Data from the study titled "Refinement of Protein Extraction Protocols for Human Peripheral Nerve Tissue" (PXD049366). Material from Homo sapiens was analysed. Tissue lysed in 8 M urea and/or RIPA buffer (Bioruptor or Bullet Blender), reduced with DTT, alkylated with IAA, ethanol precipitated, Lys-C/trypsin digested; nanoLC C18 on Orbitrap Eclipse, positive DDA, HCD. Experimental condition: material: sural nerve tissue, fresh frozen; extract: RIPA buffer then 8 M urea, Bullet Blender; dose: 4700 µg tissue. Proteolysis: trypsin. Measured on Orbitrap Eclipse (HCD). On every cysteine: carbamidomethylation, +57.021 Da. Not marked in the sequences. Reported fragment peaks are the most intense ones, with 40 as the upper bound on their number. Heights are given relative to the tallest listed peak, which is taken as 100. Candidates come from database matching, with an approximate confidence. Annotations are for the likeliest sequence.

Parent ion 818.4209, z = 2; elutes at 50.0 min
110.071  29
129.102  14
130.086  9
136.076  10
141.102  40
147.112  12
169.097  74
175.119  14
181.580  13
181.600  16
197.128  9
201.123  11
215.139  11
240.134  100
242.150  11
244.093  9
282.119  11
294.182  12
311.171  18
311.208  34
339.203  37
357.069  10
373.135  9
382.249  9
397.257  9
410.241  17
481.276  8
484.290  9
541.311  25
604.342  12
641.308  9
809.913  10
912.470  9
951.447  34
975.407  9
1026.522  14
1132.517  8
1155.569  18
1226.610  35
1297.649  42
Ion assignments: 147.112 y1; 397.257 y3; 484.290 y4; 541.311 y5; 912.470 y8; 1026.522 y9; 1155.569 y10; 1226.610 y11; 1297.649 y12; 169.097 b2; 240.134 b3; 339.203 b4; 410.241 b5; 481.276 b6; 129.102 y1-H2O; 130.086 y1-NH3; 141.102 a2; 311.208 a4; 382.249 a5; 809.913 prec-NH3++; 242.150 internal AAV; 244.093 internal EN; 282.119 internal GSH; 373.135 internal ENE; 110.071 Imm-H
Putative peptide: PAAVAAENEEIGSHIK - 99%
Modifications: none
Molecular formula: C70H114N20O25
Precursor error: +0.5 ppm
Explained intensity: 75%
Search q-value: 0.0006
Source protein: Talin-1 (TLN1, Q9Y490)
Position in protein: 1902-1917
Protein's organism: Homo sapiens
Order not shown by the fragments: P1-A2, E9-I11, H14-I15